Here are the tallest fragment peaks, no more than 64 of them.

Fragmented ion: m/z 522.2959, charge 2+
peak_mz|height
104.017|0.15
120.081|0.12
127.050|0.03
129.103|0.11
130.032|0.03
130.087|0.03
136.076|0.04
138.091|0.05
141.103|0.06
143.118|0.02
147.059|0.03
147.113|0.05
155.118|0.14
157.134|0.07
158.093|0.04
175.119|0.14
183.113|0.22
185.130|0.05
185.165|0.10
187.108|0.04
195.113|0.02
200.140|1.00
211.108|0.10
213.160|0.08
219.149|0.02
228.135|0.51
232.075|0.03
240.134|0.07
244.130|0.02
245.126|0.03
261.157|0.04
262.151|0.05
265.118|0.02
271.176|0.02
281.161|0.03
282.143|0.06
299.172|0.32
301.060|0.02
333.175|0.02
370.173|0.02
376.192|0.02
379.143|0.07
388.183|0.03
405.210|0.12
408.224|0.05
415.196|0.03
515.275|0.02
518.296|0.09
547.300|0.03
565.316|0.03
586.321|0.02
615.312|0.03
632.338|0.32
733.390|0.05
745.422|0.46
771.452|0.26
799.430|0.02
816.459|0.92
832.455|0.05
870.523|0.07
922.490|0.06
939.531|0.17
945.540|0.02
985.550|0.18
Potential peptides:
1. NLALNIE(+14.02)SR (high, 90%)
Chemical formula: C44H78N14O15; Calculated mass: 1042.5771 Da; Precursor error: +0.1 ppm; Matched intensity: 62%; Backbone bonds with an ion: 7 of 8; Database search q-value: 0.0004; Protein: 6-phosphogluconate dehydrogenase, NADP(+)-dependent, decarboxylating (gndA, P80859); Organism: Bacillus subtilis; Precursor neutral mass: 1042.577 Da; Stretches of unproven order: N1-L2
Assignments: 157.134 is int LA-CO | 158.093 is y(1)-NH3 | 175.119 is y(1) | 185.130 is int LA | 200.140 is a(2) | 211.108 is b(2)-NH3 | 228.135 is b(2) | 245.126 is y(2)-NH3 | 262.151 is y(2) | 271.176 is a(3) | 281.161 is b(3)-H2O | 282.143 is b(3)-NH3 | 299.172 is b(3) | 388.183 is y(3)-NH3 | 405.210 is y(3) | 518.296 is y(4) | 615.312 is y(5)-NH3 | 632.338 is y(5) | 745.422 is y(6) | 799.430 is y(7)-NH3 | 816.459 is y(7)

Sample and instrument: Material from Bacillus subtilis subsp. subtilis str. 168 was analysed. Sample conditions: strain: 168. Peptides were generated by digestion with trypsin. These spectra were measured on Q Exactive.